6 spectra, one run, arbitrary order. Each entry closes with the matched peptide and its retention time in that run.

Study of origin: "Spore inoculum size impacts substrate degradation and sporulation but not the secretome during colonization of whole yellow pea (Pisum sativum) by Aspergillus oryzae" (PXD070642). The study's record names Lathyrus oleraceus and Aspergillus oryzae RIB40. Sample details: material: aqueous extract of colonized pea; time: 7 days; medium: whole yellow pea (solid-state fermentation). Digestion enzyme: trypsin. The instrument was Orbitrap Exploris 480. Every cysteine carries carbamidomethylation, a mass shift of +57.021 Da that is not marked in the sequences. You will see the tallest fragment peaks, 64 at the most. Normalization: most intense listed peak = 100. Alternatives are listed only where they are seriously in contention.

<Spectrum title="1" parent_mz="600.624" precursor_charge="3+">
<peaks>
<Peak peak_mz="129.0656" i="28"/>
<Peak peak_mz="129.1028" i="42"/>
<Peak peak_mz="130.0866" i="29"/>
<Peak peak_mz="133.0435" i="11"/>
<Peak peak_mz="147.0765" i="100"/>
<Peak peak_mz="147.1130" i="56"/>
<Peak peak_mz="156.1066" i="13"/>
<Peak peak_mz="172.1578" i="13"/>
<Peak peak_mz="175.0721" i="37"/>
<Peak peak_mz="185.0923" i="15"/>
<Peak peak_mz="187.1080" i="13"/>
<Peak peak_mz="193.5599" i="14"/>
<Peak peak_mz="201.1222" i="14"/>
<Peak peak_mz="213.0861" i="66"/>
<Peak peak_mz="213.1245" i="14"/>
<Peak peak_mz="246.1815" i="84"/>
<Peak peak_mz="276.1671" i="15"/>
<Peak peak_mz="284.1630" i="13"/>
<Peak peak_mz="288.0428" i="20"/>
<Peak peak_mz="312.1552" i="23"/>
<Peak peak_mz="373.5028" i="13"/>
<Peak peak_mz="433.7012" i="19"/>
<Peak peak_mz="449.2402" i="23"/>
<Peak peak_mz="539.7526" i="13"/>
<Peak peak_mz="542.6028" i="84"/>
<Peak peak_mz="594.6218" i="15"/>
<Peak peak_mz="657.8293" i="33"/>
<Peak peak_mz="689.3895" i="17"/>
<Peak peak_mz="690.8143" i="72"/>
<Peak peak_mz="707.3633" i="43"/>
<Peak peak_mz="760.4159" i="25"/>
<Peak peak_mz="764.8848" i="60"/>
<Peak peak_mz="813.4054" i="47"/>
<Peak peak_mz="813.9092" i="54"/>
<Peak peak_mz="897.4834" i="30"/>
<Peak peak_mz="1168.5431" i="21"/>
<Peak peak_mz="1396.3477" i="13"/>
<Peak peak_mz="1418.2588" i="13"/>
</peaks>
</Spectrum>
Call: SSPDVCSGIHATNIDVK
Confidence in the match: 0.99
Also possible: none in contention
Explained peaks: 147.0765 = a2 | 542.6028 = y15+++ | 246.1815 = y2 | 213.0861 = int PD | 764.8848 = y14++ | 147.1130 = y1 | 813.9092 = y15++ M+1 | 813.4054 = y15++ | 707.3633 = y13++ | 129.1028 = y1-H2O | 175.0721 = b2 | 657.8293 = y12++ | 897.4834 = y8 | 130.0866 = y1-NH3 | 760.4159 = y7 | 449.2402 = y8++ | 312.1552 = int PDV | 689.3895 = y6 | 594.6218 = prec-H2O+++ | 185.0923 = int SP | 133.0435 = imm(C(cam))
Retention time: 38.7 min

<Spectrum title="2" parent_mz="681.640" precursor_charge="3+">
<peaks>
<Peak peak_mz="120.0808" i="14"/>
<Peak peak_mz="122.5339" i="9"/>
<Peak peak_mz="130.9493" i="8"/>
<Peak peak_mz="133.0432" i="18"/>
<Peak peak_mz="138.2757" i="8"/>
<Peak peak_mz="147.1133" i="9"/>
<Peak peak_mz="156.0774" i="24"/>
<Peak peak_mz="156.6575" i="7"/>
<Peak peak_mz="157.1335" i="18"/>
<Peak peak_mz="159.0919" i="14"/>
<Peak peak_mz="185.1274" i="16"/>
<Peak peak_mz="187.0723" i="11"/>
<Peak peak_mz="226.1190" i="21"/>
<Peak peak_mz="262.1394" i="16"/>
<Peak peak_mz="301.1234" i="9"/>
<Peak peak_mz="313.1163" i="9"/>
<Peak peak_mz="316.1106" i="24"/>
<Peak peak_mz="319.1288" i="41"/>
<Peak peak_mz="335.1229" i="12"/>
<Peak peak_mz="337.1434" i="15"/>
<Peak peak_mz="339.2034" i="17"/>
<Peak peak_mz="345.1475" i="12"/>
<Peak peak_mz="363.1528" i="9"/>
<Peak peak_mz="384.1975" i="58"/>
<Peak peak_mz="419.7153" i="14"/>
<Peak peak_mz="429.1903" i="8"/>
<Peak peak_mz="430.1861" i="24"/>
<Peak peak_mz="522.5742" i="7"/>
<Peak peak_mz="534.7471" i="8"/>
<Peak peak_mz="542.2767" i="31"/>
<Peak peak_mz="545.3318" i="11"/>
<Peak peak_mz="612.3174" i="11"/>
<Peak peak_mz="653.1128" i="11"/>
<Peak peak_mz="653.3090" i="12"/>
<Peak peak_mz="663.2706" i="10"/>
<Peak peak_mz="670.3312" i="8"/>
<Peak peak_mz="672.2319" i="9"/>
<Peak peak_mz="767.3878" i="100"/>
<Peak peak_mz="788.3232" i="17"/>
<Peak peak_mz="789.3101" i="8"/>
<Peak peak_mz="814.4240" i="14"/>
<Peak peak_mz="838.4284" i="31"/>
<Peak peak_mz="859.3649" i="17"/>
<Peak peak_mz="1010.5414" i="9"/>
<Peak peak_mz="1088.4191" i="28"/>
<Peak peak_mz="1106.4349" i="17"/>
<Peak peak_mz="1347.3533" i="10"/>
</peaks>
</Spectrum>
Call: ALGEECQACSVAPQILCH
Confidence in the match: 0.99
Also possible: none in contention
Explained peaks: 767.3878 = y6 | 384.1975 = y6++ | 838.4284 = y7 | 542.2767 = y4 | 1088.4191 = b10-H2O | 316.1106 = y2 | 156.0774 = y1 | 226.1190 = int PQ | 133.0432 = imm(C(cam)) | 157.1335 = a2 | 339.2034 = int PQI | 859.3649 = b8 | 1106.4349 = b10 | 788.3232 = b7 | 185.1274 = b2 | 419.7153 = y7++ | 653.3090 = y5-NH3 | 612.3174 = int PQILC | 187.0723 = int GE | 429.1903 = y3 | 670.3312 = y5
Retention time: 53.8 min

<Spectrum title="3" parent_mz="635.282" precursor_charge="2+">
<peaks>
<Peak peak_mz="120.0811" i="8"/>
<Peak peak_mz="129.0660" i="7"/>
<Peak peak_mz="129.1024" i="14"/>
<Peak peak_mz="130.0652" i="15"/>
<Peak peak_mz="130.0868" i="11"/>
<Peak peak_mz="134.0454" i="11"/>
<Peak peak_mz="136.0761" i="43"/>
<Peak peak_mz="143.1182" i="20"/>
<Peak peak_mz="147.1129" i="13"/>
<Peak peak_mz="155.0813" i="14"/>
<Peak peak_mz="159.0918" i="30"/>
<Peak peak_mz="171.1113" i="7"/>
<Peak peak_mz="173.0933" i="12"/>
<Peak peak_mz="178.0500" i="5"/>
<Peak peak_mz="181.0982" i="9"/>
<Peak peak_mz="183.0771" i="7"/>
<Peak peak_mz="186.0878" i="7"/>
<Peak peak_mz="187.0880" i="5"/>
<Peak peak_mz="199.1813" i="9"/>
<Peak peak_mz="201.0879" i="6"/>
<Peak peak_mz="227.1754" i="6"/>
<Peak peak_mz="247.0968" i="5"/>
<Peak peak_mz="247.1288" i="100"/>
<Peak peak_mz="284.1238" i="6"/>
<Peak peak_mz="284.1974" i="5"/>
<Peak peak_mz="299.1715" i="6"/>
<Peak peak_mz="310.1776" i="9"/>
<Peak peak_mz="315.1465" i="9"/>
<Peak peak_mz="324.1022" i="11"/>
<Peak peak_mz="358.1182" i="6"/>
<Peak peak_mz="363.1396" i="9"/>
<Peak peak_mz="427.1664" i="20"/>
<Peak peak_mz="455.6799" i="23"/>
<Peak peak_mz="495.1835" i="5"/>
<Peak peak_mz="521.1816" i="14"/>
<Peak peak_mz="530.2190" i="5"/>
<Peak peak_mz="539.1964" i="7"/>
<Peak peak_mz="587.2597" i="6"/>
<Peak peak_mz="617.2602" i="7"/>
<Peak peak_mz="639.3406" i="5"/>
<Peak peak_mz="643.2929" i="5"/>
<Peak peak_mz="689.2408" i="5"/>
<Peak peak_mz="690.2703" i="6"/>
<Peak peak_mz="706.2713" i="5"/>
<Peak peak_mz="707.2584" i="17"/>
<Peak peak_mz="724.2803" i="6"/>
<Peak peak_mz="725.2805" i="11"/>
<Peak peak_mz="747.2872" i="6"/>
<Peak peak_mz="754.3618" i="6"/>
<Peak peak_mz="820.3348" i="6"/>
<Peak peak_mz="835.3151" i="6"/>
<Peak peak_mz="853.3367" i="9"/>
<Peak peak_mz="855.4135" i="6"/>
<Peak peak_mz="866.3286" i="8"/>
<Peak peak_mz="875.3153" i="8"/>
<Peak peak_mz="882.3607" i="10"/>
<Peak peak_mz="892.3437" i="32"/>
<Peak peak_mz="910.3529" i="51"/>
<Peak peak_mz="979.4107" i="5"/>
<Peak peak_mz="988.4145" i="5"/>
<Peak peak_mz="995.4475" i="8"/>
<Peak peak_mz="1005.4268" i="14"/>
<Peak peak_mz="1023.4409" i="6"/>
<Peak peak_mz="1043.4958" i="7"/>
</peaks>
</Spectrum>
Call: YCGGTWQGIID
Confidence in the match: 0.99
Also possible: none in contention
Explained peaks: 247.1288 = y2 | 910.3529 = b8 | 136.0761 = imm(Y) | 892.3437 = b8-H2O | 159.0918 = imm(W) | 707.2584 = b6-H2O | 521.1816 = b5-H2O | 1005.4268 = b9-H2O | 725.2805 = b6 | 134.0454 = y1 | 324.1022 = b2 | 882.3607 = a8 | 853.3367 = b7 | 315.1465 = int WQ | 199.1813 = int II-CO | 995.4475 = a9 | 539.1964 = b5 | 186.0878 = int QG | 1023.4409 = b9 | 835.3151 = b7-H2O | 299.1715 = int QGI | 227.1754 = int II | 284.1974 = int GII
Retention time: 64.8 min

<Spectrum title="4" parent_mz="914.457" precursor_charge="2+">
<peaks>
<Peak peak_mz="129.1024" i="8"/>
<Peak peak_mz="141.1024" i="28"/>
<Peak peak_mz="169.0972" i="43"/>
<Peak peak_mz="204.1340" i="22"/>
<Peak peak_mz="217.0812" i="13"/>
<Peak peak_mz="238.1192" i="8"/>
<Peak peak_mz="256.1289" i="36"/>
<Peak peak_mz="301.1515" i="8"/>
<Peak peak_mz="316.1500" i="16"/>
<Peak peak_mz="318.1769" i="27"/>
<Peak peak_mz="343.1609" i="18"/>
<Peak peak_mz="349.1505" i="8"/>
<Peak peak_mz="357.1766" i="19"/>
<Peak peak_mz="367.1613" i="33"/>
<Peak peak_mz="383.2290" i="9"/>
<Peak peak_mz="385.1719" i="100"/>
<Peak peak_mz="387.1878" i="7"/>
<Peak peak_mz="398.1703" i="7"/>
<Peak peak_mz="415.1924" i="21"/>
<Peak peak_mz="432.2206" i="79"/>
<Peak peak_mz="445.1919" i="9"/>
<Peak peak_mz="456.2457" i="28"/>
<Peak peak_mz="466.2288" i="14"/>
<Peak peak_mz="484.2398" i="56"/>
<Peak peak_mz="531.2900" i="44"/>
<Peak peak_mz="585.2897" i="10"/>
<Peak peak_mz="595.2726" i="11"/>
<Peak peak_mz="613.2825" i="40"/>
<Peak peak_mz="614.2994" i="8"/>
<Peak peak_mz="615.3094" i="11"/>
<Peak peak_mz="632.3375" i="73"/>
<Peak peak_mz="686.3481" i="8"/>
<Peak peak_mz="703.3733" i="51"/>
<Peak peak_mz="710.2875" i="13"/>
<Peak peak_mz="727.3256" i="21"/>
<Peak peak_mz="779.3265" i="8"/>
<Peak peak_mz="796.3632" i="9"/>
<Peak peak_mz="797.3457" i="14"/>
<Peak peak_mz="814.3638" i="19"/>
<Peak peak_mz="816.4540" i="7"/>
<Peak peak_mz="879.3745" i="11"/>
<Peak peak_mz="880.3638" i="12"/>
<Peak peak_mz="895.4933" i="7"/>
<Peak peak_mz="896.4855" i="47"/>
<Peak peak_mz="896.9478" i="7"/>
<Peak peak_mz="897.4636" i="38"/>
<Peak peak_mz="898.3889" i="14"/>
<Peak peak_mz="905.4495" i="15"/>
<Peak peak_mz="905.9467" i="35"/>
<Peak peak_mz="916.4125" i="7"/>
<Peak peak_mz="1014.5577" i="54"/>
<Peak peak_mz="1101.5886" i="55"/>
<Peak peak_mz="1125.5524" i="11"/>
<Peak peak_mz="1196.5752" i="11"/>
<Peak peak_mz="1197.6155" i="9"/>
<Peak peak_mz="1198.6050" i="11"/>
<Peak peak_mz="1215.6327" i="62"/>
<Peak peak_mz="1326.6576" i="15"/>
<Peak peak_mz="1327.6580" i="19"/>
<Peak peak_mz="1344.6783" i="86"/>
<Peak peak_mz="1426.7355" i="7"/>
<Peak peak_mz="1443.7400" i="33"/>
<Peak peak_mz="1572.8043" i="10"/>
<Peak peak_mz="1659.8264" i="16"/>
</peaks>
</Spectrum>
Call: PASEVENSTPLATVNNGK
Confidence in the match: 0.99
Also possible: none in contention
Explained peaks: 385.1719 = b4 | 1344.6783 = y13 | 432.2206 = y4 | 632.3375 = y6 | 1215.6327 = y12 | 484.2398 = b5 | 1101.5886 = y11 | 1014.5577 = y10 | 703.3733 = y7 | 896.4855 = y9-NH3 | 531.2900 = y5 | 169.0972 = b2 | 613.2825 = b6 | 256.1289 = b3 | 905.9467 = prec-NH3++ | 1443.7400 = y14 | 367.1613 = b4-H2O | 456.2457 = a5 | 141.1024 = a2 | 318.1769 = y3 | 204.1340 = y2 | 415.1924 = y4-NH3 | 727.3256 = b7 | 357.1766 = a4 | 814.3638 = b8 | 1327.6580 = y13-NH3 | 343.1609 = int VEN | 316.1500 = int SEV | 1659.8264 = y16 | 905.4495 = prec-H2O++ | 1326.6576 = y13-H2O | 466.2288 = b5-H2O | 217.0812 = int SE | 1198.6050 = y12-NH3 | 1125.5524 = b11 | 595.2726 = b6-H2O | 615.3094 = y6-NH3 | 1196.5752 = b12 | 585.2897 = a6 | 1197.6155 = y12-H2O | 445.1919 = int SEVE | 383.2290 = int TPLA | 686.3481 = y7-NH3 | 238.1192 = b3-H2O | 301.1515 = y3-NH3 | 129.1024 = y1-H2O | 816.4540 = y8 | 387.1878 = int ASEV | 895.4933 = y9-H2O
Retention time: 60.4 min

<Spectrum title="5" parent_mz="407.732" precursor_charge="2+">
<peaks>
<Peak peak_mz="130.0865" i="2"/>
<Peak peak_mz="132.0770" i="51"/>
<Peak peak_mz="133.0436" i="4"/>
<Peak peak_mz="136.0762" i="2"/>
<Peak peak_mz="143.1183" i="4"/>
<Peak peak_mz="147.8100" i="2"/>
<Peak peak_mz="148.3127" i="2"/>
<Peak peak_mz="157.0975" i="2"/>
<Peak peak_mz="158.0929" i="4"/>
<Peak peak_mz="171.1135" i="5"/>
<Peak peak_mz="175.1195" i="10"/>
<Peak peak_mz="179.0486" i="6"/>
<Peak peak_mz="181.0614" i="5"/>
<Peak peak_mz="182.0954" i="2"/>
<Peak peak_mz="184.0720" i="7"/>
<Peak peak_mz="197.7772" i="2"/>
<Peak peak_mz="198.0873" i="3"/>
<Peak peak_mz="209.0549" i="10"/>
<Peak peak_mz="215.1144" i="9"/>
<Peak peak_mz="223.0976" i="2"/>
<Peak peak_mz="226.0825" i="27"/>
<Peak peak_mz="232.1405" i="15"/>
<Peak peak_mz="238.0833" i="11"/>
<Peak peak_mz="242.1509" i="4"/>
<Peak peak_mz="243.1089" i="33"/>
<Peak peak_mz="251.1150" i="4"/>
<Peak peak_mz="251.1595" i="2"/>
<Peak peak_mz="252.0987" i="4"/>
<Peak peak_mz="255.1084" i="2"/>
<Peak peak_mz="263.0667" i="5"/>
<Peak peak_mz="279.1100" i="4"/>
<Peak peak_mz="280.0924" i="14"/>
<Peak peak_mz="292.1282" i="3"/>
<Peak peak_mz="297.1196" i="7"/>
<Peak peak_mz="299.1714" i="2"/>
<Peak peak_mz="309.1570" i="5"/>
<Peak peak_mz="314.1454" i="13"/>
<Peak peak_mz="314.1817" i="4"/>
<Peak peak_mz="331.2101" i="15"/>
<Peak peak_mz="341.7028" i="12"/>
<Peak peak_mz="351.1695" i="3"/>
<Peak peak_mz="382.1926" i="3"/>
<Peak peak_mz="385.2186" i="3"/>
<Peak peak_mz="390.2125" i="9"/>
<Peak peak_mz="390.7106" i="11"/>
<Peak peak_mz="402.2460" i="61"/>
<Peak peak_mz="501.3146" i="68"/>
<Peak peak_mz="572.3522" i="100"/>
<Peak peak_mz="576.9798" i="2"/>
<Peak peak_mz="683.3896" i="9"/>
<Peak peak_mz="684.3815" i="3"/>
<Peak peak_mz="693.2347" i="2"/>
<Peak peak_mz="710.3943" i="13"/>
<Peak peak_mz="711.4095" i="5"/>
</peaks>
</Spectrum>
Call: NQAVAVGR
Confidence in the match: 0.99
Also possible: none in contention
Explained peaks: 572.3522 = y6 | 501.3146 = y5 | 402.2460 = y4 | 243.1089 = b2 | 226.0825 = b2-NH3 | 331.2101 = y3 | 232.1405 = y2 | 314.1454 = b3 | 175.1195 = y1 | 683.3896 = y7-NH3 | 215.1144 = a2 | 297.1196 = b3-NH3 | 171.1135 = int AV | 242.1509 = int AVA | 143.1183 = int AV-CO | 314.1817 = y3-NH3 | 158.0929 = y1-NH3 | 385.2186 = y4-NH3 | 157.0975 = int VG | 299.1714 = int QAV | 251.1595 = y5++
Retention time: 19.2 min

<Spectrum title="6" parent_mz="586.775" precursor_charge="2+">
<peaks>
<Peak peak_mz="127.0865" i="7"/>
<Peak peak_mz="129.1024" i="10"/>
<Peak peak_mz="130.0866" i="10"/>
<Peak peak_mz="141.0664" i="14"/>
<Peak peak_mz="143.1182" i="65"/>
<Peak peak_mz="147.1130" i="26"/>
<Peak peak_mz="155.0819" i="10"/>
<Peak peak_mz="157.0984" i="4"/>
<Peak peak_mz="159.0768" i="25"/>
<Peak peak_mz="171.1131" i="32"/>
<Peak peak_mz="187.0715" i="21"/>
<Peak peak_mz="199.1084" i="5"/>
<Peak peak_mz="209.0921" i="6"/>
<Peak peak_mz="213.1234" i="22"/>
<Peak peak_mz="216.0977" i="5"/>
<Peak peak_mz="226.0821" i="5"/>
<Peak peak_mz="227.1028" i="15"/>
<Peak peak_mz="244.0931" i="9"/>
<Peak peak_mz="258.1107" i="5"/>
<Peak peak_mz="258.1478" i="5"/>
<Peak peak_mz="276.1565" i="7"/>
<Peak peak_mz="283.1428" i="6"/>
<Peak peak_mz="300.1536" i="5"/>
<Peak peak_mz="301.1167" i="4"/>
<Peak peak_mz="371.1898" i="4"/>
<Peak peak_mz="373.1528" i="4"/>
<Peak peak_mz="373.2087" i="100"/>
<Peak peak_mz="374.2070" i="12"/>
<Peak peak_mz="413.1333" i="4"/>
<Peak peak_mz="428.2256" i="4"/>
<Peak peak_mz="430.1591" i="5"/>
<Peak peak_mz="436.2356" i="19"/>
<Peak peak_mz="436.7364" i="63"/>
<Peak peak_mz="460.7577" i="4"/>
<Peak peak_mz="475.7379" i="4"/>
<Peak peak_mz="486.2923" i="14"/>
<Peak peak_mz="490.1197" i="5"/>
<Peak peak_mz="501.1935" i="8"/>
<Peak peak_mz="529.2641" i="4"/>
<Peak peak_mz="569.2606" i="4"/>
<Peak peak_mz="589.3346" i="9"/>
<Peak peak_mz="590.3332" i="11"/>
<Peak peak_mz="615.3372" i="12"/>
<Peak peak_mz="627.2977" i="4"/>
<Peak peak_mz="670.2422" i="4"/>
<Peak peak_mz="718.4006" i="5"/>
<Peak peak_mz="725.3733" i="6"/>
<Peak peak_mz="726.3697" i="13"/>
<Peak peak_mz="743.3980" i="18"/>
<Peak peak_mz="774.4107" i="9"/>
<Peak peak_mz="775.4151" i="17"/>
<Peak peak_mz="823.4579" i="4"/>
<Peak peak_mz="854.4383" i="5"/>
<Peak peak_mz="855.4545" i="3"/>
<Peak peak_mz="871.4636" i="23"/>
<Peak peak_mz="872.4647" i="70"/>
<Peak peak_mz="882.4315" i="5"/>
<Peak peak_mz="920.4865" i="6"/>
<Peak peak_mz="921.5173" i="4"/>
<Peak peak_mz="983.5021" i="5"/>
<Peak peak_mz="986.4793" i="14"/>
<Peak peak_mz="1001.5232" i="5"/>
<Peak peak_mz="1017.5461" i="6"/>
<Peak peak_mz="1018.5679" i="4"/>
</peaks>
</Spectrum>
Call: GENEQEIPEK
Confidence in the match: 0.99
Also possible: none in contention
Explained peaks: 373.2087 = y3 | 147.1130 = y1 | 159.0768 = a2 | 187.0715 = b2 | 743.3980 = y6 | 986.4793 = y8 | 486.2923 = y4 | 726.3697 = y6-NH3 | 615.3372 = y5 | 129.1024 = y1-H2O | 130.0866 = y1-NH3 | 501.1935 = int ENEQ | 276.1565 = y2 | 854.4383 = y7-H2O | 258.1478 = y2-H2O | 430.1591 = b4 | 670.2422 = b6-NH3 | 301.1167 = b3 | 413.1333 = b4-NH3
Retention time: 20.3 min